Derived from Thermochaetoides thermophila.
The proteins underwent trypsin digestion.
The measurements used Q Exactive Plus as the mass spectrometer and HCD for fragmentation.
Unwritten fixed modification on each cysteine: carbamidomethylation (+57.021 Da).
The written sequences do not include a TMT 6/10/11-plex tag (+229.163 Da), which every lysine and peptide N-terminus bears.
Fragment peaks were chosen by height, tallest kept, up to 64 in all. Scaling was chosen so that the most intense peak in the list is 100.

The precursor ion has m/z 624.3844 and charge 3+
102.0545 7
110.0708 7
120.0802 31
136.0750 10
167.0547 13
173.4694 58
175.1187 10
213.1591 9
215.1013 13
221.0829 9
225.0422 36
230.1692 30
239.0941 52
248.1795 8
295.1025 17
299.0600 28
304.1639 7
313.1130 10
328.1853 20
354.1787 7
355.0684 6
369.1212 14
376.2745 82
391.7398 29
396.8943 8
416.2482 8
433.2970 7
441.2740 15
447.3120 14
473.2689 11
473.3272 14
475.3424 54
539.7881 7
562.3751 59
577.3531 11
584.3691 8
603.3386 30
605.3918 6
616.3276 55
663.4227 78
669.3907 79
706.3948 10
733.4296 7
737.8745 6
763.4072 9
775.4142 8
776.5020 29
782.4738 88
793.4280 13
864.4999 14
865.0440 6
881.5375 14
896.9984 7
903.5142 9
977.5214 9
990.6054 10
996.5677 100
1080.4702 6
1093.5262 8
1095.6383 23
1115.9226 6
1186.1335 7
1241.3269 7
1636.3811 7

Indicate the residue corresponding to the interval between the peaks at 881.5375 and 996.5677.
With a residue mass of 115.0269, aspartate (D) matches the gap of 115.0302.

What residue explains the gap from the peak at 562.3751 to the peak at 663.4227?
A residue mass of 101.0477, that of threonine (T), matches the observed gap of 101.0476.

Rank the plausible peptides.
WGPVLVDVLTSVK
Posterior probability: 99%

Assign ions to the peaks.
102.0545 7 none
110.0708 7 none
120.0802 31 none
136.0750 10 none
167.0547 13 none
173.4694 58 none
175.1187 10 none
213.1591 9 internal-VL
215.1013 13 internal-VD
221.0829 9 none
225.0422 36 none
230.1692 30 tag ion
239.0941 52 none
248.1795 8 none
295.1025 17 none
299.0600 28 none
304.1639 7 none
313.1130 10 none
328.1853 20 internal-LVD
354.1787 7 none
355.0684 6 none
369.1212 14 none
376.2745 82 y(1)
391.7398 29 none
396.8943 8 none
416.2482 8 b(1)
433.2970 7 none
441.2740 15 none
447.3120 14 none
473.2689 11 b(2)
473.3272 14 none
475.3424 54 y(2)
539.7881 7 none
562.3751 59 y(3)
577.3531 11 none
584.3691 8 none
603.3386 30 none
605.3918 6 none
616.3276 55 none
663.4227 78 y(4)
669.3907 79 b(4)
706.3948 10 none
733.4296 7 none
737.8745 6 none
763.4072 9 none
775.4142 8 none
776.5020 29 y(5)
782.4738 88 b(5)
793.4280 13 none
864.4999 14 none
865.0440 6 none
881.5375 14 b(6)
896.9984 7 none
903.5142 9 none
977.5214 9 none
990.6054 10 y(7)
996.5677 100 b(7)
1080.4702 6 none
1093.5262 8 none
1095.6383 23 b(8)
1115.9226 6 none
1186.1335 7 none
1241.3269 7 none
1636.3811 7 none